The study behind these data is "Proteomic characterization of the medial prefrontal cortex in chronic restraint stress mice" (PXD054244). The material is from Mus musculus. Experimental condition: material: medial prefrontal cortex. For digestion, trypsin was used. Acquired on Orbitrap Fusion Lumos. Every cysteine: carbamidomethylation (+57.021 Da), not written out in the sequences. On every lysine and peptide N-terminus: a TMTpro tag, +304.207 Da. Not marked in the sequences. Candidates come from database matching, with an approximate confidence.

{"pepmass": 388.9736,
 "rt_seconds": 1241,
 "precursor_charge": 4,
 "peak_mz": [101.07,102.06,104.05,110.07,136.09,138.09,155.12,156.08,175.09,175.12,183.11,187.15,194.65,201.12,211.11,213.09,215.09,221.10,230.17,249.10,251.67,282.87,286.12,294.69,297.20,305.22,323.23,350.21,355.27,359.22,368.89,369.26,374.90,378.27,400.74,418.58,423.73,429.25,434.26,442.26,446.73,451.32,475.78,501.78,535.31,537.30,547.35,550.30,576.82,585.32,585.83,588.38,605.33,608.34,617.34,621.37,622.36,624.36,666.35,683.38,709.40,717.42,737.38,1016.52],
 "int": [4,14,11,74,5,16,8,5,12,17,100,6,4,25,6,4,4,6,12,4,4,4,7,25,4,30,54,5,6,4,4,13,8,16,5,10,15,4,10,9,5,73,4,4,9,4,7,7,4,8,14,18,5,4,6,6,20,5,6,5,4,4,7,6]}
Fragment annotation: 110.07 is imm. H; 451.32 is y1; 305.22 is cleaved tag; 294.69 is y2^2; 588.38 is y2; 102.06 is imm. E; 104.05 is imm. M; 434.26 is b1; 400.74 is y4-18^2; 350.21 is y3-18^2; 717.42 is y3; 501.78 is y6-18^2; 359.22 is y3^2
Matches:
- EVAMTEHK [very likely, 95%]
Modified residues: only the fixed ones; Molecular formula: C55[13C]14H115N13[15N]4O20S; Calculated mass: 1551.8576 Da; Precursor error: +4.9 ppm; Bond coverage: 4 of 7; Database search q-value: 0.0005; Taxon: Mus musculus; Order taken from the database: V2-T5